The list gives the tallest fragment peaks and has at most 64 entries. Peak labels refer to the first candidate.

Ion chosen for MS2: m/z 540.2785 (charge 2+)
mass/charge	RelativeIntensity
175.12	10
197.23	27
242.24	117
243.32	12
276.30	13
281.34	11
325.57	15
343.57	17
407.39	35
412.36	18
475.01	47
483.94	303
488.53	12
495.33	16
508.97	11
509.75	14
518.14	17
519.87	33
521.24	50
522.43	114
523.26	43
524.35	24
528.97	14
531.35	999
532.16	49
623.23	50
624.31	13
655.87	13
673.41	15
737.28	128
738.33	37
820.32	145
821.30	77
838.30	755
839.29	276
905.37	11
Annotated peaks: 407.39 = y3 +MTR; 623.23 = y5 +SE; 737.28 = y6 +N; 838.30 = y7 +T; 483.94 = y8^2+ +K; 242.24 = b2 +IK; 820.32 = y7-18; 475.01 = y8-18^2+; 531.35 = prec-18^2+; 624.31 = y5 13C; 738.33 = y6 13C; 839.29 = y7 13C
Ranked matches:
1. IKTNSEMTR	0.99
Mods: none; Formula: C43H78N14O16S; Intensity explained: 82%; Cleavages seen: 5 of 8; From protein: NADH-ubiquinone oxidoreductase 75 kDa subunit, mitochondrial (BEMITA_LOCUS10417, A0A9P0AHB5); Location: 103-111; Protein's organism: Bemisia tabaci; Neutral mass: 1078.542 Da

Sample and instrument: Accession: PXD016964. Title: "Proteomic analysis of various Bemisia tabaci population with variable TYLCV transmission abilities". In terms of species, the sample is from Bemisia tabaci. Sample details: material: whole adult insects; medium: cotton seedlings. Protease for the digest: trypsin. These spectra were measured on LTQ Orbitrap Velos. Fragment masses are of low resolution, good to about 0.5 m/z.